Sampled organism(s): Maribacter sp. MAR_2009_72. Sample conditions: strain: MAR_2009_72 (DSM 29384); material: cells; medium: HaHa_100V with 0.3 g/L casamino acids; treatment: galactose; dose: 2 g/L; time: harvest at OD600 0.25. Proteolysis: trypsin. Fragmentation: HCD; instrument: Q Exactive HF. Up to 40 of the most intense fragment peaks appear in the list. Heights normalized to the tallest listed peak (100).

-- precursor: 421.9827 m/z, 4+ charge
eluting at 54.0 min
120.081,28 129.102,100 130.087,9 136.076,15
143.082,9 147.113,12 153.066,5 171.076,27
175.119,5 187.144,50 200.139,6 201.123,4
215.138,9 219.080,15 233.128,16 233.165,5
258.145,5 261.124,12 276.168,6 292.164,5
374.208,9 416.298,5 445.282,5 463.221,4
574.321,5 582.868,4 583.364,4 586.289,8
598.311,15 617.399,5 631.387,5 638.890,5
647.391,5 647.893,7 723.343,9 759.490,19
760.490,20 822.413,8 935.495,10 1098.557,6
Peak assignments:
120.081 F immonium
129.102 y(1)-H2O+
130.087 y(1)-NH3+
136.076 Y immonium
147.113 y(1)+
187.144 a(2)+
215.138 b(2)+
258.145 y(2)-H2O+
374.208 int PYL
586.289 y(4)+
598.311 y(9)++
723.343 y(5)+
822.413 y(6)+
935.495 y(7)+
1098.557 y(8)+
Best candidate: TLFKPYLVHYFEK
Match confidence: 0.99
Competing matches: -
PTMs: none; Chemical formula: C85H121N17O19; Error: -0.5 ppm; Explained intensity: 58%; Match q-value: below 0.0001; Observed mass: 1683.902 Da; Order not shown by the fragments: T1-L2, F3-K4, Y10-E12